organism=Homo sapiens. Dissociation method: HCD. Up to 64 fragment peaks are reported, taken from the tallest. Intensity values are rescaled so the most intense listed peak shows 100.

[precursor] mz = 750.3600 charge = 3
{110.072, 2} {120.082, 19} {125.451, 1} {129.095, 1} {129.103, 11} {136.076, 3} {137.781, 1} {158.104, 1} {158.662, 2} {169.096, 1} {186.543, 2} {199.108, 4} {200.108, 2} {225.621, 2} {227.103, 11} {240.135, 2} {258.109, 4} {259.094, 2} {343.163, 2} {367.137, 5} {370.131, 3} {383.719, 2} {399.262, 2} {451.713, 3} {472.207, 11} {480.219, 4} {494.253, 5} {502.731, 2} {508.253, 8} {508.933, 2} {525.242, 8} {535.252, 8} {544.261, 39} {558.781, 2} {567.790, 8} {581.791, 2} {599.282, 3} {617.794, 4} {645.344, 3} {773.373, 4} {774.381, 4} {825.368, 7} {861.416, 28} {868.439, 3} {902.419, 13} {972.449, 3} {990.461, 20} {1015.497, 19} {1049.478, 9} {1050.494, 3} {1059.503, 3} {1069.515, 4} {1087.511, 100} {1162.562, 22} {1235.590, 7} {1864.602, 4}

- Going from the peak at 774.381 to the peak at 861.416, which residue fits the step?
  They sit 87.035 apart, and that matches serine (S) (residue mass 87.032).

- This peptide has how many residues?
  Length: 18 residues.

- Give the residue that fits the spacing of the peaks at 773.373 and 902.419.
  For a gap of 129.046, the match is glutamate (E), with residue mass 129.043.

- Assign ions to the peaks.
  1087.511 = y9; 544.261 = y9++; 861.416 = y7; 1162.562 = b9; 990.461 = y8; 120.082 = imm F; 1015.497 = b8; 902.419 = b7; 227.103 = internal PE; 508.253 = b8++; 535.252 = y9-H2O++; 1069.515 = y9-H2O; 774.381 = y6; 773.373 = b6; 199.108 = internal PE-CO; 617.794 = y10++; 1050.494 = b17-H2O++; 645.344 = y5; 1059.503 = b17++; 972.449 = y8-H2O; 599.282 = internal PESER; 451.713 = b7++; 259.094 = internal EE; 581.791 = b9++; 240.135 = b2-H2O

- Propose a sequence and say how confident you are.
  KEKEEEELFPESERPEML
Match confidence: 90%
Alternatives: none close

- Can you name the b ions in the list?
  b6, b7, b8, b9 and b17.

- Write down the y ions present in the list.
  y5, y6, y7, y8, y9 and y10.